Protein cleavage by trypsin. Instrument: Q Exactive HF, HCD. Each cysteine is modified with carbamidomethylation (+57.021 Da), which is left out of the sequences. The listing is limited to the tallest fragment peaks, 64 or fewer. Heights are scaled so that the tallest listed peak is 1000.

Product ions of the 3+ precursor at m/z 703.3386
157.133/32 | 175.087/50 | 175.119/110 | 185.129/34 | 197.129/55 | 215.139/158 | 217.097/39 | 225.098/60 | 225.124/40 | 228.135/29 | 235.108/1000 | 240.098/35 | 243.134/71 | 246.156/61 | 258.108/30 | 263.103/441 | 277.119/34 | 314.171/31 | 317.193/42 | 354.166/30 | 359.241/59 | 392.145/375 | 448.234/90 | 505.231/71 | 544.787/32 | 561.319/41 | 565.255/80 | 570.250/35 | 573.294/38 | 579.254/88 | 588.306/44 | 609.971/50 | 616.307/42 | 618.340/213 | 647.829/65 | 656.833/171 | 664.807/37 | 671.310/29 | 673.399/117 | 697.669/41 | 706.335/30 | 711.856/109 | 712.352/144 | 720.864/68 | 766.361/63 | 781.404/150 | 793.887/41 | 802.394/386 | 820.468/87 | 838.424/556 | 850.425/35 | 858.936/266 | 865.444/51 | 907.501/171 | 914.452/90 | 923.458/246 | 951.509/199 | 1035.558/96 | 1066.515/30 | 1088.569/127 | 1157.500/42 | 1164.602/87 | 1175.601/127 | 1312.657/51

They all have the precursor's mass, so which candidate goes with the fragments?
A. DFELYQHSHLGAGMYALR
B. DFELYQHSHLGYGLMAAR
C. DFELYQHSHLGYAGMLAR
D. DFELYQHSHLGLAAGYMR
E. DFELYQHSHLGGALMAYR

Candidate B.

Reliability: near certain, 99%
Assigned peaks:
y1	175.119
internal EL-CO	215.139
internal HS	225.098
internal EL-H2O	225.124
a2	235.108
internal EL	243.134
y2	246.156
b2	263.103
internal FE	277.119
y3	317.193
b3	392.145
y4	448.234
b4	505.231
y10^2+	544.787
y5	561.319
b9-H2O^2+	570.250
b9^2+	579.254
y11^2+	588.306
y6	618.340
y12-H2O^2+	647.829
y12^2+	656.833
prec-NH3^3+	697.669
y13-H2O^2+	711.856
y13-NH3^2+	712.352
y13^2+	720.864
y7	781.404
y14-NH3^2+	793.887
y14^2+	802.394
y8	838.424
y15-NH3^2+	850.425
y15^2+	858.936
y16-H2O^2+	914.452
y16^2+	923.458
y9	951.509
y10	1088.569
b9	1157.500
y11	1175.601
y12	1312.657